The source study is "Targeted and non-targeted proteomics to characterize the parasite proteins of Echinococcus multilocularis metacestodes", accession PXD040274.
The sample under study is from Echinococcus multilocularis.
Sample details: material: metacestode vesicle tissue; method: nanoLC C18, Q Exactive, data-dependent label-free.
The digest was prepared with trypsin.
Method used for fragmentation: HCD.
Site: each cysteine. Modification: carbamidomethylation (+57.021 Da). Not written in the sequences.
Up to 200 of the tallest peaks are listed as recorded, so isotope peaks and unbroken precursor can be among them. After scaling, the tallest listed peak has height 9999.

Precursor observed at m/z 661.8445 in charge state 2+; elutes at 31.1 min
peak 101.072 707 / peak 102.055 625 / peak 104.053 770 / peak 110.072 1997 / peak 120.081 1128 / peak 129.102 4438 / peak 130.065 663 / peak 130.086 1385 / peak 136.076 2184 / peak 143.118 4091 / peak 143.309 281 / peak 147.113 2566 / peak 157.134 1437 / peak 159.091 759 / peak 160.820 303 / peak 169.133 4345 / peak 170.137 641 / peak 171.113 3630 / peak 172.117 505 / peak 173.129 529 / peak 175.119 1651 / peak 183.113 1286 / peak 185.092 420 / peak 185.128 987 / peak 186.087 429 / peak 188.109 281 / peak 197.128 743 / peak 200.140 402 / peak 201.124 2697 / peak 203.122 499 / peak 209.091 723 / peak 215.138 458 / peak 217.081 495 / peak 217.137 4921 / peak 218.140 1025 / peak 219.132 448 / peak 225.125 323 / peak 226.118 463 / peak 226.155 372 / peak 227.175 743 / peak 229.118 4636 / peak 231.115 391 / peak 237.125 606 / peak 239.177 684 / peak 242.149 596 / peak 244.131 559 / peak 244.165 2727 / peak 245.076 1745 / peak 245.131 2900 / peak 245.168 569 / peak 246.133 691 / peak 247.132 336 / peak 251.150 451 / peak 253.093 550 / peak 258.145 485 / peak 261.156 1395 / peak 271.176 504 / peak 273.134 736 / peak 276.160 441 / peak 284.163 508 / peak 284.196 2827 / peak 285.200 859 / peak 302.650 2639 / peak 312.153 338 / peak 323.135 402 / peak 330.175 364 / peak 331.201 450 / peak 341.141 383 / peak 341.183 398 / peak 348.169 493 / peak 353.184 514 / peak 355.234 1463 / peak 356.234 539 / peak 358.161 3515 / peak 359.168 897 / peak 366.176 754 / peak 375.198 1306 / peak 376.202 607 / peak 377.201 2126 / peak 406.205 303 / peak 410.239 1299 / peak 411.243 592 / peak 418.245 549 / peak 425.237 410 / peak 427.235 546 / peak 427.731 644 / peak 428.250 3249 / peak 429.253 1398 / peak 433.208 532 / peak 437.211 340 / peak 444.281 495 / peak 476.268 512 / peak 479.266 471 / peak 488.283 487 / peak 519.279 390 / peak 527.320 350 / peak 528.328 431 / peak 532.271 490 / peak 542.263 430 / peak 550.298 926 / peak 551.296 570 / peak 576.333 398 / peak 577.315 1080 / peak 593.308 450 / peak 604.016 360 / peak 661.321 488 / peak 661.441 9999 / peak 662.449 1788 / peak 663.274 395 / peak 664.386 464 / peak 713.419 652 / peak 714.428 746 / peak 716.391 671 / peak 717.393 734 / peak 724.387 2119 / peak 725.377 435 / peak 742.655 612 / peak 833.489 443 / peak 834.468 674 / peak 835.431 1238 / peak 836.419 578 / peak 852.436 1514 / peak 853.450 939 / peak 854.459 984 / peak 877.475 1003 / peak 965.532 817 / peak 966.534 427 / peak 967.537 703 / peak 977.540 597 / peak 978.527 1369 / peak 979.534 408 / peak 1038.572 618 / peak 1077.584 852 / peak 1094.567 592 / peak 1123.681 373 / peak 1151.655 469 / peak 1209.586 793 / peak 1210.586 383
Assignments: 147.113: y1; 276.160: y2; 377.201: y3; 476.268: y4; 577.315: y5; 724.387: y6; 852.436: y7; 965.532: y8; 1094.567: y9; 1209.586: y10; 229.118: b2; 358.161: b3; 129.102: y1-H2O; 130.086: y1-NH3; 258.145: y2-H2O; 835.431: y7-NH3; 201.124: a2; 101.072: immonium Q; 102.055: immonium E; 120.081: immonium F; 359.168: b3 isotope; 966.534: y8 isotope; 1210.586: y10 isotope
Potential peptides:
#1 IDELQFTVTEK	confident
Backbone bonds with an ion: 10 of 10
Source protein: 26S proteasome regulatory subunit 8 (EmuJ_001187600, A0A068Y0N0)
Residues: 52-62
Protein's organism: Echinococcus multilocularis
Neutral mass: 1321.674 Da